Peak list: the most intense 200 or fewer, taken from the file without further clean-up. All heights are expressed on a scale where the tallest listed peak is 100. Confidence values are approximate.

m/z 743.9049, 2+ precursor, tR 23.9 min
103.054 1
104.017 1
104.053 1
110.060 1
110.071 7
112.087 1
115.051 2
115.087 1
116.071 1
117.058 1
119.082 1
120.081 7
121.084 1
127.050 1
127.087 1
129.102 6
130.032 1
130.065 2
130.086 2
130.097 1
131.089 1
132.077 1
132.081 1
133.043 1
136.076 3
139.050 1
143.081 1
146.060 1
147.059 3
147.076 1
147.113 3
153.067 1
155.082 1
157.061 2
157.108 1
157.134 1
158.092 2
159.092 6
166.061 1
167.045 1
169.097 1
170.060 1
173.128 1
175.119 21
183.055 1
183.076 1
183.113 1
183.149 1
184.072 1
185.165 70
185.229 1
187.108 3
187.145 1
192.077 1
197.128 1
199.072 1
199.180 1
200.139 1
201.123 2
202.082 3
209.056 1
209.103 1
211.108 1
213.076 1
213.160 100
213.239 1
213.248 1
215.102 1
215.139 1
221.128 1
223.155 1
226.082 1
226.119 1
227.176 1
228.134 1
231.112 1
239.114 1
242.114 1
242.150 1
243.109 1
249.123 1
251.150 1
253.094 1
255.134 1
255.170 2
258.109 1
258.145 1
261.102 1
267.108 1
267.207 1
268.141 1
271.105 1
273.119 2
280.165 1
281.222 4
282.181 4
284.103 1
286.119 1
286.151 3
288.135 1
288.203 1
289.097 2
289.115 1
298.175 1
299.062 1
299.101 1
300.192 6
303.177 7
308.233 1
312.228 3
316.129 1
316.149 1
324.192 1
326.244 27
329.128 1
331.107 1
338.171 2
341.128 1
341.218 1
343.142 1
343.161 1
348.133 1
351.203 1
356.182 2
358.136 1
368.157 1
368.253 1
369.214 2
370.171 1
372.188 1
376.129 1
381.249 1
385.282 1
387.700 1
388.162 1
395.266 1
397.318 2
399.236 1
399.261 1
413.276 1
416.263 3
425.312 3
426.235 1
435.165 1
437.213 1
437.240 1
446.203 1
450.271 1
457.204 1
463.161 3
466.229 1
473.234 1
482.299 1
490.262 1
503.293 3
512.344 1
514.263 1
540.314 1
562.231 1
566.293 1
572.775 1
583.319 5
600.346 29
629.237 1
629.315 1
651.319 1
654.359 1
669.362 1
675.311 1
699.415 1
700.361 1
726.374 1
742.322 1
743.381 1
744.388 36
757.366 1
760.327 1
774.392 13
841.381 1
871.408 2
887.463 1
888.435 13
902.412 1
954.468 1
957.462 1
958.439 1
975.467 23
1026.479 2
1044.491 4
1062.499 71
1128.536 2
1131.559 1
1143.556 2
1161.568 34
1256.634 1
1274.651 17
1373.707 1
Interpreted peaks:
175.119  y1 +R
303.177  y2 +Q
416.263  y3 +I
503.293  y4 +S
600.346  y5 +P
774.392  y6 +C[+71.0371]
387.700  y6 2+
888.435  y7 +N
975.467  y8 +S
1062.499  y9 +S
1161.568  y10 +V
1274.651  y11 +I
213.160  b2 +LV
326.244  b3 +I
425.312  b4 +V
512.344  b5 +S
887.463  b8 +SNC[+71.0371]
157.108  y1-H2O
158.092  y1-NH3
286.151  y2-NH3
399.236  y3-NH3
583.319  y5-NH3
757.366  y6-NH3
871.408  y7-NH3
957.462  y8-H2O
958.439  y8-NH3
1044.491  y9-H2O
1143.556  y10-H2O
572.775  y10-NH3 2+
1256.634  y11-H2O
629.315  y11-NH3 2+
308.233  b3-H2O
185.165  a2
397.318  a4
169.097  int. VS-H2O
173.128  int. SI-CO
183.113  int. SI-H2O
184.072  int. SN-H2O
187.108  int. VS
201.123  int. SI
202.082  int. SN
242.150  int. IQ
261.102  int. NC[+71.0371]-CO
271.105  int. SSN-H2O
280.165  int. PSI-H2O
282.181  int. IVS-H2O
289.097  int. NC[+71.0371]
289.115  int. SSN
298.175  int. PSI
300.192  int. IVS
312.228  int. VIV
376.129  int. SNC[+71.0371]
399.261  int. VIVS
426.235  int. PSIQ
463.161  int. SSNC[+71.0371]
112.087  imm. R-NH3
Ranked matches:
- LVIVSSNC[+71.0371]PSIQR | 90%
Mods: propionamide on C8; Formula: C63H111N19O20S; Precursor error: -1.4 ppm; Intensity explained: 76%; Backbone bonds with an ion: 11 of 12; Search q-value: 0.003; Protein match: 60S ribosomal protein L30e, putative (PF3D7_1019400, Q8IJK8); Organism: Plasmodium falciparum

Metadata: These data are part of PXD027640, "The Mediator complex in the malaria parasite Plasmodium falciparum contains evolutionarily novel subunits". This one is from Plasmodium falciparum 3D7. Recorded for this sample: strain: 3D7; genotype: PfMed31 HA-tagged; treatment: bait: PfMed31-HA. The digest was prepared with trypsin. Data were collected on Q Exactive.